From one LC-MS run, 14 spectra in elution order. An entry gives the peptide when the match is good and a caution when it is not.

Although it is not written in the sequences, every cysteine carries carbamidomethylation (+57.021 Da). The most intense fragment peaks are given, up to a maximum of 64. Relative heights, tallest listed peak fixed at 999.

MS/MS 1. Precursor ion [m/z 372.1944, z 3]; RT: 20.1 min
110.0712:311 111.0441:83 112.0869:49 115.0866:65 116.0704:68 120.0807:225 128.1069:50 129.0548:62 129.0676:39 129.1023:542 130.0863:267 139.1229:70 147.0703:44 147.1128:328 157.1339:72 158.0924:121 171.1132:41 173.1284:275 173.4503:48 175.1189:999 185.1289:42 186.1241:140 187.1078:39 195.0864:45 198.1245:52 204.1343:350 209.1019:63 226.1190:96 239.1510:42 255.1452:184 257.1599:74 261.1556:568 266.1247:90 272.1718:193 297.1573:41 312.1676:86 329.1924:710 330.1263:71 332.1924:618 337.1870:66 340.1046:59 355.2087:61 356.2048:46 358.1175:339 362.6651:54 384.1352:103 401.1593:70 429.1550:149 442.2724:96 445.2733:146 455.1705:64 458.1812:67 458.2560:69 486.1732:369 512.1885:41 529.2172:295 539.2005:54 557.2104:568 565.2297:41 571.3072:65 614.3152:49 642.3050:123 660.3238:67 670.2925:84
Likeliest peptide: M[Oxidation]GH[Oxidation]AGAIIAGGK
Est. probability: 0.75
Alternatives: none close
Neutral mass: 1113.561 Da
Fragment annotation: {"imm. H": 110.0712, "y1-H2O": 129.1023, "y1-NH3": 130.0863, "y1": 147.1128, "int. AI-CO": 157.1339, "int. AI": 185.1289, "y2-H2O": 186.1241, "y2-NH3": 187.1078, "y2": 204.1343, "y3": 261.1556, "a3": 330.1263, "y4": 332.1924, "b3-H2O": 340.1046, "b3": 358.1175, "a4": 401.1593, "b4": 429.1550, "y5": 445.2733, "a5": 458.1812, "b5": 486.1732, "a6": 529.2172, "b6-H2O": 539.2005, "b6": 557.2104, "a7": 642.3050, "b7": 670.2925}

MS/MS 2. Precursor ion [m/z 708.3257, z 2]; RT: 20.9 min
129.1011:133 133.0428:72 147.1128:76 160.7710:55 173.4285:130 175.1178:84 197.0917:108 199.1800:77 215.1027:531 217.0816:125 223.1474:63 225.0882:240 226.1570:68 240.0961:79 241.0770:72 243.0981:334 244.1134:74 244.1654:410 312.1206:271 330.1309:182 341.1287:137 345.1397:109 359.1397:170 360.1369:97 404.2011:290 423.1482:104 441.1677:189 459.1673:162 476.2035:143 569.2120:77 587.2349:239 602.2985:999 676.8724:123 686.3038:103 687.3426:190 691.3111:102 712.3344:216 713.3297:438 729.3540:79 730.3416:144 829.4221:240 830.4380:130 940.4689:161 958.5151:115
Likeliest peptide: [Delta:H(2)C(2)]-ESSEQVQPTCPK
Est. probability: 0.90
Alternatives: none close
Modifications: an acetaldehyde adduct on the N-terminus; Neutral mass: 1414.637 Da
Fragment annotation: {"y1-H2O": 129.1011, "imm. C(cam)": 133.0428, "y1": 147.1128, "a2": 215.1027, "int. SE": 217.0816, "b2-H2O": 225.0882, "y2-H2O": 226.1570, "b2": 243.0981, "y2": 244.1654, "b3-H2O": 312.1206, "b3": 330.1309, "int. PTC-H2O": 341.1287, "int. SEQ": 345.1397, "int. PTC": 359.1397, "y3": 404.2011, "b4-H2O": 441.1677, "b4": 459.1673, "b5-H2O": 569.2120, "b5": 587.2349, "y5": 602.2985, "b6": 686.3038, "y6-H2O": 712.3344, "y6-NH3": 713.3297, "y6": 730.3416, "y7": 829.4221, "y8-NH3": 940.4689}

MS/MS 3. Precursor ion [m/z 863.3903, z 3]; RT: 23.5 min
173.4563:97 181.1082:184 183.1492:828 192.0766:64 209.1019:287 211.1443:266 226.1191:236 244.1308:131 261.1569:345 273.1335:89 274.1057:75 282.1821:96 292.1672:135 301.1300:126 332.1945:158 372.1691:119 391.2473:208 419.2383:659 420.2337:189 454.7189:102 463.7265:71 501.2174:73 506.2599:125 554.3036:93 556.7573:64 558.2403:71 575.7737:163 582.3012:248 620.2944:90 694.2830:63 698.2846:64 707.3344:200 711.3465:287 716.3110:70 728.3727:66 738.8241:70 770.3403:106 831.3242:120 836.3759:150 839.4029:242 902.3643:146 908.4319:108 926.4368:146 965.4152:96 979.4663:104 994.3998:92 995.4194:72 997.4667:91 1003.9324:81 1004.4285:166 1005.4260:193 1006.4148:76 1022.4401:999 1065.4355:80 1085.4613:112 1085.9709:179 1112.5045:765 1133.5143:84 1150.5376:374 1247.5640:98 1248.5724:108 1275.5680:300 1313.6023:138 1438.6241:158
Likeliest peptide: [Delta:H(2)C(2)]-AIAHYEQSADYYKGEESNSSANK
Est. probability: 0.85
Alternatives: none close
Modifications: an acetaldehyde adduct on the N-terminus; Neutral mass: 2587.149 Da
Fragment annotation: {"int. AH-CO": 181.1082, "a2": 183.1492, "int. AH": 209.1019, "b2": 211.1443, "y2-NH3": 244.1308, "y2": 261.1569, "int. HY-CO": 273.1335, "int. SAD": 274.1057, "b3": 282.1821, "int. YK": 292.1672, "int. HY": 301.1300, "y3": 332.1945, "int. AHY": 372.1691, "a4": 391.2473, "b4": 419.2383, "b8-H2O++": 454.7189, "b8++": 463.7265, "y5": 506.2599, "b10++": 556.7573, "y11++": 575.7737, "b5": 582.3012, "y6": 620.2944, "y7": 707.3344, "b6": 711.3465, "y13++": 738.8241, "y8": 836.3759, "b7": 839.4029, "b8-H2O": 908.4319, "b8": 926.4368, "y9": 965.4152, "b9-H2O": 979.4663, "y18-NH3++": 995.4194, "b9": 997.4667, "y18++": 1003.9324, "y10-H2O": 1004.4285, "y10-NH3": 1005.4260, "y10": 1022.4401, "b19++": 1085.4613, "b19++ 13C": 1085.9709, "b10": 1112.5045, "y11-NH3": 1133.5143, "y11": 1150.5376, "a11": 1247.5640, "a11 13C": 1248.5724, "b11": 1275.5680, "y12": 1313.6023, "b12": 1438.6241}

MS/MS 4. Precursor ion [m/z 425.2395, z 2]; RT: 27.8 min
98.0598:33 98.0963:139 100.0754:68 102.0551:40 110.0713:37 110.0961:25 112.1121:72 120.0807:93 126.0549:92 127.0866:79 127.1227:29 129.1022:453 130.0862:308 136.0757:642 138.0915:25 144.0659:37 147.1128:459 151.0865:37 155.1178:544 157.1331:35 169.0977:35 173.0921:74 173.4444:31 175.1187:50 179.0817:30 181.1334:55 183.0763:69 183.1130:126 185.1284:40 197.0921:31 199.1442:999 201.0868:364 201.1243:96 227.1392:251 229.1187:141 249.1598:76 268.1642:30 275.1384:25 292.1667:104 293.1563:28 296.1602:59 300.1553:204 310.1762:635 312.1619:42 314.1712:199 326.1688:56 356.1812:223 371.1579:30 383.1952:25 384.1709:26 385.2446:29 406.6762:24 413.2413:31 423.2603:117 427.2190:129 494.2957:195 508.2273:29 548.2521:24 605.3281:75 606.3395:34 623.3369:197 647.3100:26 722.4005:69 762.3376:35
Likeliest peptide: [Delta:H(2)C(2)]-TVEALYK
Est. probability: 0.90
Alternatives: none close
Modifications: an acetaldehyde adduct on the N-terminus; Neutral mass: 848.464 Da
Fragment annotation: {"a1": 100.0754, "imm. E": 102.0551, "y1-H2O": 129.1022, "y1-NH3": 130.0862, "imm. Y": 136.0757, "y1": 147.1128, "int. AL-CO": 157.1331, "int. EA-CO": 173.0921, "int. EA-H2O": 183.0763, "int. AL": 185.1284, "a2": 199.1442, "int. EA": 201.0868, "int. VE-CO": 201.1243, "b2": 227.1392, "int. VE": 229.1187, "y2-H2O": 292.1667, "int. EAL-H2O": 296.1602, "int. VEA": 300.1553, "y2": 310.1762, "int. EAL": 314.1712, "b3": 356.1812, "int. VEAL": 413.2413, "y3": 423.2603, "b4": 427.2190, "y4": 494.2957, "y5-H2O": 605.3281, "y5": 623.3369}

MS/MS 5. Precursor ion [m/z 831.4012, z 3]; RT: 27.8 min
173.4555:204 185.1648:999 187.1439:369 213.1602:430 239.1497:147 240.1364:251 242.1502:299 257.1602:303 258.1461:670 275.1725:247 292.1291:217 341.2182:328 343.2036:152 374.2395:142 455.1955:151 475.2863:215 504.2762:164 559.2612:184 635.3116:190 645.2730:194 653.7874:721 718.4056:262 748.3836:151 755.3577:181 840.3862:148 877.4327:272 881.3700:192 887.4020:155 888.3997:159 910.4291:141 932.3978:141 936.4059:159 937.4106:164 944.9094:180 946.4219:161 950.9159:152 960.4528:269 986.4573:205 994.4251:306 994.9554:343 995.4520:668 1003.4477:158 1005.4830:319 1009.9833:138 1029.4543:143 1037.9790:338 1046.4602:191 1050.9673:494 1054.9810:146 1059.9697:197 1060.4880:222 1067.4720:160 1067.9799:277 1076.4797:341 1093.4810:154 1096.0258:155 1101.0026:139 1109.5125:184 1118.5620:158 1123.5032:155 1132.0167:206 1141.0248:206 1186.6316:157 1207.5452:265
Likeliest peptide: VLQYYQESEKPEELGSVTVQK with a calcium ion in place of two protons (+37.947 Da) (unlocalised)
Est. probability: 0.40
Alternatives: none close
Neutral mass: 2491.182 Da
Fragment annotation: {"a2": 185.1648, "b2": 213.1602, "int. LQ": 242.1502, "y2-H2O": 257.1602, "y2-NH3": 258.1461, "y2": 275.1725, "int. QY": 292.1291, "b3": 341.2182, "y3": 374.2395, "y4": 475.2863, "b4": 504.2762, "b10-NH3++": 645.2730, "b10++": 653.7874, "y7": 718.4056, "y15-H2O++": 840.3862, "b16-H2O++": 950.9159, "y17-NH3++": 986.4573, "y17++": 994.9554, "y17++ 13C": 995.4520, "b18-H2O++": 1050.9673, "b18++": 1059.9697, "y18-H2O++": 1067.4720, "y18-NH3++": 1067.9799, "y18++": 1076.4797, "b19-NH3++": 1101.0026, "b19++": 1109.5125, "y19-NH3++": 1132.0167, "y11": 1186.6316}

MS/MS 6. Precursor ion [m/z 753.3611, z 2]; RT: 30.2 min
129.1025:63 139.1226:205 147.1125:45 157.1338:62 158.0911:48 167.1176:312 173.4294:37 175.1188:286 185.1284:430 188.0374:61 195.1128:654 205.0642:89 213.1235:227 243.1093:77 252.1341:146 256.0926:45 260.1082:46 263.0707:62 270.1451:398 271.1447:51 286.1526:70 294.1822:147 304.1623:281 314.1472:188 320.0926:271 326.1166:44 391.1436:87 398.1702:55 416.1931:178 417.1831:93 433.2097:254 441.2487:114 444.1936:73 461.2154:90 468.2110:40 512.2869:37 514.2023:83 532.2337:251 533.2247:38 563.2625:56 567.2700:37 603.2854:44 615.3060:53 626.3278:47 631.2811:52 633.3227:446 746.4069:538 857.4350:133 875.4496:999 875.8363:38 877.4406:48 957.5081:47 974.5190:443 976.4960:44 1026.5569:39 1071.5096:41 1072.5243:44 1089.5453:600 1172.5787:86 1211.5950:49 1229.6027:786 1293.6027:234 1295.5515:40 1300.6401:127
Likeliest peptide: [Acetyl]-VAGM[Oxidation]DVELTVEER
Est. probability: 0.85
Alternatives: none close
Modifications: acetylation on the N-terminus and oxidation on M4; Chemical formula: C62H104N16O25S; Neutral mass: 1504.708 Da
Fragment annotation: {"y1-NH3": 158.0911, "y1": 175.1188, "a2": 185.1284, "b2-H2O": 195.1128, "int. GM[Oxidation]": 205.0642, "b2": 213.1235, "b3-H2O": 252.1341, "int. M[Oxidation]D": 263.0707, "b3": 270.1451, "y2-H2O": 286.1526, "y2": 304.1623, "int. GM[Oxidation]D": 320.0926, "b4": 417.1831, "y3": 433.2097, "b5-CH4SO": 468.2110, "b5-H2O": 514.2023, "a6": 603.2854, "y5-H2O": 615.3060, "b6": 631.2811, "y5": 633.3227, "y6": 746.4069, "y7-H2O": 857.4350, "y7": 875.4496, "y8": 974.5190, "y9-NH3": 1072.5243, "y9": 1089.5453, "y10-CH4SO": 1172.5787, "y11-CH4SO": 1229.6027, "y11": 1293.6027, "y12-CH4SO": 1300.6401}

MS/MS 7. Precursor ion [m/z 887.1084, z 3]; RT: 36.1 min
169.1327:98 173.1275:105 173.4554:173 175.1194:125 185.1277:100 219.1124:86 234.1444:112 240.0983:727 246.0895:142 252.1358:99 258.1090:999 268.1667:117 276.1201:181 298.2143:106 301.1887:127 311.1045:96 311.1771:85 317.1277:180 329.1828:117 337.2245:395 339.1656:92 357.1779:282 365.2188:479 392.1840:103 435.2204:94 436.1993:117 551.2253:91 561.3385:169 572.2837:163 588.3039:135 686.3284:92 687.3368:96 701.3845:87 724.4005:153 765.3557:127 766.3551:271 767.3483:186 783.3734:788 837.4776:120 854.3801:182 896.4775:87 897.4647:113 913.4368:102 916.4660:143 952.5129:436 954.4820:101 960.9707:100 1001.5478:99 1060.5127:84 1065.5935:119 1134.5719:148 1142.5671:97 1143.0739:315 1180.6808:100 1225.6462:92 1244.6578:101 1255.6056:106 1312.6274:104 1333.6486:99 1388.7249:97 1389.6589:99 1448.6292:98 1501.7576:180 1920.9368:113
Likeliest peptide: no confident match
Neutral mass: 2658.303 Da

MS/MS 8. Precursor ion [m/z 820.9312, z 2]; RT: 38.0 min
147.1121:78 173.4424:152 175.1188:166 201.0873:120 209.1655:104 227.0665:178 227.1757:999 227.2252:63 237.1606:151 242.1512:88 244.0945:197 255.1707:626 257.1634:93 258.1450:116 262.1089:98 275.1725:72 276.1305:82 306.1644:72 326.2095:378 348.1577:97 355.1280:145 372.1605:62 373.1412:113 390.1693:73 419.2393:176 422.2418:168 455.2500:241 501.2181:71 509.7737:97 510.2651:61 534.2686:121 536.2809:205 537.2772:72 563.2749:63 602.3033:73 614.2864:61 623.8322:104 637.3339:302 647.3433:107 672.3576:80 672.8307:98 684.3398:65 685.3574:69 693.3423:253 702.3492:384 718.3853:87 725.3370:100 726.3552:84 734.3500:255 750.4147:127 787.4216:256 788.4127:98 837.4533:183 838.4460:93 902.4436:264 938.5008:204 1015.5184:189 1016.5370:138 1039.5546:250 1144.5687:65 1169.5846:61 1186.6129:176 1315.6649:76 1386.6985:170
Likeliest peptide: [Acetyl]-LVAEFTTSLTNFQK
Est. probability: 0.85
Alternatives: none close
Modifications: acetylation on the N-terminus; Chemical formula: C75H117N17O24; Neutral mass: 1639.848 Da
Fragment annotation: {"y1": 147.1121, "int. AE": 201.0873, "a2": 227.1757, "b2-H2O": 237.1606, "b2": 255.1707, "y2-H2O": 257.1634, "y2-NH3": 258.1450, "y2": 275.1725, "b3": 326.2095, "int. AEF": 348.1577, "y3": 422.2418, "b4": 455.2500, "y4": 536.2809, "y5": 637.3339, "b6-H2O": 685.3574, "y6": 750.4147, "y7": 837.4533, "y8": 938.5008, "y9": 1039.5546, "y10-NH3": 1169.5846, "y10": 1186.6129, "y11": 1315.6649, "y12": 1386.6985}

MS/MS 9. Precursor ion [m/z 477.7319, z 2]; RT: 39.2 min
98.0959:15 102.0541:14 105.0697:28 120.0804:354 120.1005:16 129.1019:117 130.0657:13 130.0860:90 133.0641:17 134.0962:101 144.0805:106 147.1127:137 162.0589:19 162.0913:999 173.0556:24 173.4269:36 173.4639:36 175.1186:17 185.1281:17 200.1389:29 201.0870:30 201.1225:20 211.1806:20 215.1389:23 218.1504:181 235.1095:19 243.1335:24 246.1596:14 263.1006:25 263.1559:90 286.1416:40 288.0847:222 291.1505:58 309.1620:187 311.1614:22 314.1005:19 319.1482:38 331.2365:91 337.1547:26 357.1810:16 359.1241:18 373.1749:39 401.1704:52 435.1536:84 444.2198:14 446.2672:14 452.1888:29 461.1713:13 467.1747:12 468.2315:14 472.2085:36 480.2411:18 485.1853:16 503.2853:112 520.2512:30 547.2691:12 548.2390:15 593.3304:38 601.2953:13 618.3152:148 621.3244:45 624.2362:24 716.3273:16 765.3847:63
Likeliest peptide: [Acetyl]-FFDGDLAK
Est. probability: 0.85
Alternatives: none close
Modifications: acetylation on the N-terminus; Chemical formula: C45H63N9O14; Neutral mass: 953.449 Da
Fragment annotation: {"imm. F": 120.0804, "y1-H2O": 129.1019, "y1-NH3": 130.0860, "y1": 147.1127, "a1": 162.0913, "int. DG": 173.0556, "int. LA": 185.1281, "y2-H2O": 200.1389, "y2-NH3": 201.1225, "y2": 218.1504, "int. GDL": 286.1416, "int. DGD": 288.0847, "a2": 309.1620, "b2-H2O": 319.1482, "y3": 331.2365, "b2": 337.1547, "int. GDLA": 357.1810, "int. DGDL": 401.1704, "int. FDGD": 435.1536, "y4": 446.2672, "b3": 452.1888, "y5": 503.2853, "y6-NH3": 601.2953, "y6": 618.3152, "b5": 624.2362, "y7": 765.3847}

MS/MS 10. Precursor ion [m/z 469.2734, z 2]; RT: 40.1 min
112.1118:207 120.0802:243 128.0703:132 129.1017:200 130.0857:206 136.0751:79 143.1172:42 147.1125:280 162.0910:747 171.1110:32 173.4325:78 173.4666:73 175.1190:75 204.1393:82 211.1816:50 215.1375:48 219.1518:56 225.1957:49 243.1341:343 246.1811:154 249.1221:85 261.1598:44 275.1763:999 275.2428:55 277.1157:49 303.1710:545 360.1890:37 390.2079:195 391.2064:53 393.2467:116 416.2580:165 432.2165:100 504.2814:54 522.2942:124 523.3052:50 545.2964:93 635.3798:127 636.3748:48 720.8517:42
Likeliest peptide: [Delta:H(2)C(2)]-LYIEFVK
Est. probability: 0.90
Alternatives: none close
Modifications: an acetaldehyde adduct on the N-terminus; Neutral mass: 936.532 Da
Fragment annotation: {"a1": 112.1118, "imm. F": 120.0802, "y1-H2O": 129.1017, "y1-NH3": 130.0857, "imm. Y": 136.0751, "y1": 147.1125, "int. IE-CO": 215.1375, "int. IE": 243.1341, "y2": 246.1811, "a2": 275.1763, "b2": 303.1710, "y6-NH3++": 391.2064, "y3": 393.2467, "b3": 416.2580, "y4-H2O": 504.2814, "y4": 522.2942, "b4": 545.2964, "y5": 635.3798}

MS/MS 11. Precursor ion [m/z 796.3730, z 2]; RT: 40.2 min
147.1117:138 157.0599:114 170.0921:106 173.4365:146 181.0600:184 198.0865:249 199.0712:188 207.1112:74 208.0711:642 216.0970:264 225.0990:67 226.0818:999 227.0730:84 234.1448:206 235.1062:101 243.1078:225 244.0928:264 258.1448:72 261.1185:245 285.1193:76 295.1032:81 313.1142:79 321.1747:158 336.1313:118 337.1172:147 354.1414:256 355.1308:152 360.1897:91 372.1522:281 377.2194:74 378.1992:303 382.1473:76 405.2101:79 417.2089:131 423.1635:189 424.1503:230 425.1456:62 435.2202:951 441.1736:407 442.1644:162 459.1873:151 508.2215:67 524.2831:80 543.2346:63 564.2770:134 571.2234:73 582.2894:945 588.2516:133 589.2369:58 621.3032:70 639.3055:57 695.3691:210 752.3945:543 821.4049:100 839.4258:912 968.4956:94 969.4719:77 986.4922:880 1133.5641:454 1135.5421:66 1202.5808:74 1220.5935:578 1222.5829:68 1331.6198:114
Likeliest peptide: [Acetyl]-NSQSFFSGLFGGSSK
Est. probability: 0.90
Alternatives: none close
Modifications: acetylation on the N-terminus; Chemical formula: C71H102N18O24; Neutral mass: 1590.731 Da
Fragment annotation: {"y1": 147.1117, "b1": 157.0599, "int. SF-CO": 207.1112, "a2": 216.0970, "b2-H2O": 226.0818, "y2": 234.1448, "int. SF": 235.1062, "b2": 244.0928, "int. SGL": 258.1448, "y3": 321.1747, "b3-H2O": 354.1414, "y4-H2O": 360.1897, "b3": 372.1522, "y4": 378.1992, "int. FSGL": 405.2101, "y5-H2O": 417.2089, "y5": 435.2202, "b4-H2O": 441.1736, "b4": 459.1873, "y6-H2O": 564.2770, "y6": 582.2894, "y7": 695.3691, "y8": 752.3945, "y9-H2O": 821.4049, "y9": 839.4258, "y10-H2O": 968.4956, "y10-NH3": 969.4719, "y10": 986.4922, "y11": 1133.5641, "y12-H2O": 1202.5808, "y12": 1220.5935, "y13-NH3": 1331.6198}

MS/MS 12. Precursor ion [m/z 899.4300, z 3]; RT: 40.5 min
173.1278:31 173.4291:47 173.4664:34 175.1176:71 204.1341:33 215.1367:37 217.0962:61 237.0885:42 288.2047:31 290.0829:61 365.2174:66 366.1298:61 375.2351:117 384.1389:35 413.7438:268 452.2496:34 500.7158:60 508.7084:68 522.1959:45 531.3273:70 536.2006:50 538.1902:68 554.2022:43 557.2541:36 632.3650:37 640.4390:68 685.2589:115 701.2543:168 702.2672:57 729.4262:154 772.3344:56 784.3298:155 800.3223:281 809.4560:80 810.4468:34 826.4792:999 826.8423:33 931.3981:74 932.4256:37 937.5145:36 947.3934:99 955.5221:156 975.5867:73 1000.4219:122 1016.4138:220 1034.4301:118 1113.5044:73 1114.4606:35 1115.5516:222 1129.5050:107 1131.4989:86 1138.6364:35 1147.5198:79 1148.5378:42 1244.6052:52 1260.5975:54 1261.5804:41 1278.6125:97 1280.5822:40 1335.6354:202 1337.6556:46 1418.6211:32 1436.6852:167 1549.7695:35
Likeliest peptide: [Acetyl]-HGGEDYVFSLLTGYCEPPTGVSLR
Est. probability: 0.70
Alternatives: none close
Neutral mass: 2695.268 Da
Fragment annotation: {"y1": 175.1176, "y2": 288.2047, "int. CE": 290.0829, "y7++": 365.2174, "y3": 375.2351, "y8++": 413.7438, "int. PPTGV": 452.2496, "b9-H2O++": 508.7084, "y5": 531.3273, "b5": 538.1902, "b6": 701.2543, "y7": 729.4262, "b7": 800.3223, "y8-NH3": 809.4560, "y8": 826.4792, "y9-H2O": 937.5145, "b8": 947.3934, "y9": 955.5221, "b9-H2O": 1016.4138, "b9": 1034.4301, "y10": 1115.5516, "b10-H2O": 1129.5050, "b10": 1147.5198, "b11": 1260.5975, "b23++": 1261.5804, "y11": 1278.6125, "y12": 1335.6354, "y13": 1436.6852, "y14": 1549.7695}

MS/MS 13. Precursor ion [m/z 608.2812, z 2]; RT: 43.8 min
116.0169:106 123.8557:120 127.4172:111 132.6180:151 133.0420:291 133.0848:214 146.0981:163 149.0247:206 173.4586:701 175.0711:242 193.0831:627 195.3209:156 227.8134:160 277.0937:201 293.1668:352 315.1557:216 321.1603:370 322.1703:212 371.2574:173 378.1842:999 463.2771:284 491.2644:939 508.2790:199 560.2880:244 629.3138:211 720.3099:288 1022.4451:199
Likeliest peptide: [Delta:H(2)C(2)]-FFGLCCLVSS
Est. probability: 0.40
Alternatives: none close
Neutral mass: 1214.548 Da
Fragment annotation: {"imm. C(cam)": 133.0420, "a1": 146.0981, "y2-H2O": 175.0711, "y2": 193.0831, "a2": 293.1668, "b2": 321.1603, "b3": 378.1842, "b4": 491.2644}

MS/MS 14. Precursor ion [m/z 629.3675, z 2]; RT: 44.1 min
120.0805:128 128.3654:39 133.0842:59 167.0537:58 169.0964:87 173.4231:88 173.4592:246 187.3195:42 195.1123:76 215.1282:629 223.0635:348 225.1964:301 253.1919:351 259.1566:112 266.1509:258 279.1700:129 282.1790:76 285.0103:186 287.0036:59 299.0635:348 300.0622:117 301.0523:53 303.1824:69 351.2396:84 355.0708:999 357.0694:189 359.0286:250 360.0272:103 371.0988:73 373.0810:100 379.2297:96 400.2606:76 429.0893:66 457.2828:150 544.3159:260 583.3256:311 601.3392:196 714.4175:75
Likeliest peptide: [Delta:H(2)C(2)]-LLFGSGLPPALF
Est. probability: 0.90
Alternatives: none close
Modifications: an acetaldehyde adduct on the N-terminus; Neutral mass: 1256.720 Da
Fragment annotation: {"imm. F": 120.0805, "a2": 225.1964, "b2": 253.1919, "int. PPA": 266.1509, "y2": 279.1700, "b3": 400.2606, "b4": 457.2828, "b5": 544.3159, "b6-H2O": 583.3256, "b6": 601.3392, "b7": 714.4175}

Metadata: The sample was taken from Mus musculus. The study tests whether a peripheral nerve crush injury triggers dystonia-like movement in mice carrying the DYT-TOR1A knock-in mutation, compared with wild-type mice. Cortex, striatum and cerebellum from injured and naive animals were profiled by proteomics as part of a multi-omic analysis. Conditions of this sample: material: cerebral cortex; treatment: naive (no nerve injury); fraction: 5. Peptides were produced with trypsin as the protease. Data were collected with HCD fragmentation on Orbitrap Fusion.